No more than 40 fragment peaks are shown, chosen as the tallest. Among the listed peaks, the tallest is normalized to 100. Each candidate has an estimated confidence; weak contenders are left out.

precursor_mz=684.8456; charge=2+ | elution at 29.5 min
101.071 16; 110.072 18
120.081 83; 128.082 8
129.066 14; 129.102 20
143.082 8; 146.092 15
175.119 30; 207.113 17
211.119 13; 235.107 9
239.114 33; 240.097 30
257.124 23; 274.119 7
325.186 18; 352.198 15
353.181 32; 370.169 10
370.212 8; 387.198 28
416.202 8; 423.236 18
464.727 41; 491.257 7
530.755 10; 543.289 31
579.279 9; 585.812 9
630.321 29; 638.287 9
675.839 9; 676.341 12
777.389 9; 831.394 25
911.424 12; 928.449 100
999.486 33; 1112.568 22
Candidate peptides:
1. QQIAPPNETNTR (confidence 0.99)
PTMs: none; Chemical formula: C56H93N19O21; Precursor mass error: -2.0 ppm; Share of listed intensity explained: 56%; Backbone bonds with an ion: 6 of 11; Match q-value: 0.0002; Precursor neutral mass: 1367.677 Da; Order not fixed by the main ion series: P6-E8, T9-T11
Peak identities: 101.071 [a1], 175.119 [y1], 239.114 [b2-H2O], 240.097 [b2-NH3], 257.124 [b2], 352.198 [b3-H2O], 353.181 [b3-NH3], 370.212 [b3], 416.202 [y7 2+], 423.236 [b4-H2O], 464.727 [y8 2+], 491.257 [y4], 675.839 [precursor-H2O 2+], 676.341 [precursor-H2O 2+ isotope], 831.394 [y7], 911.424 [y8-NH3], 928.449 [y8], 999.486 [y9], 1112.568 [y10]

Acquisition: Material from Drosophila melanogaster was analysed. The digesting enzyme was trypsin. Run on Q Exactive, fragmented with HCD.